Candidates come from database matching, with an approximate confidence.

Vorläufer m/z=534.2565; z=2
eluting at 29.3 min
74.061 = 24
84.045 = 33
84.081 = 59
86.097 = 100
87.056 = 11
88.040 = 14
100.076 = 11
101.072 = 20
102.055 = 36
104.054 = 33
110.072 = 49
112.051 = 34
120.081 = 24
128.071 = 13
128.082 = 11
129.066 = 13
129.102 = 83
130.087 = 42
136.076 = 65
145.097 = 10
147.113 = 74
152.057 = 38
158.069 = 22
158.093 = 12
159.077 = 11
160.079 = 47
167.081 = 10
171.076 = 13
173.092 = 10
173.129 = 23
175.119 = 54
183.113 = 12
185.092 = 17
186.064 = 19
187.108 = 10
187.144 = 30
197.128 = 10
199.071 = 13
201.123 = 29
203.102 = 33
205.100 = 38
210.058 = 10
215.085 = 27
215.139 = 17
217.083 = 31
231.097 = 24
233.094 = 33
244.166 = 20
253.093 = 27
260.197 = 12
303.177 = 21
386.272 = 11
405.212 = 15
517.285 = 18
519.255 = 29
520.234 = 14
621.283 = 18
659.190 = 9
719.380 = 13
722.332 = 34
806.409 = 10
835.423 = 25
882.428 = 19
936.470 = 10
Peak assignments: 74.06 is imm T | 84.08 is imm K-NH3 | 86.10 is imm L/I | 87.06 is imm N | 88.04 is imm D | 104.05 is imm M | 129.10 is y1-H2O | 130.09 is y1-NH3 | 147.11 is y1 | 187.11 is y2-NH3 | 205.10 is a2 | 215.09 is b2-H2O | 233.09 is b2 | 405.21 is y4 | 520.23 is y5 | 621.28 is y6 | 722.33 is y7 | 835.42 is y8 | 936.47 is y9
Top hit: MTITTDSNGK
Conf.: almost certain, 99%
Formula: C42H74N12O18S; Intensity explained: 40%; Cleavages seen: 7 of 9

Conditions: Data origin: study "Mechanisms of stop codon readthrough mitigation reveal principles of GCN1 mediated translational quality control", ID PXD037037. The study covers Caenorhabditis elegans and Homo sapiens. Cleaved with trypsin. Instrument: Q Exactive HF, HCD.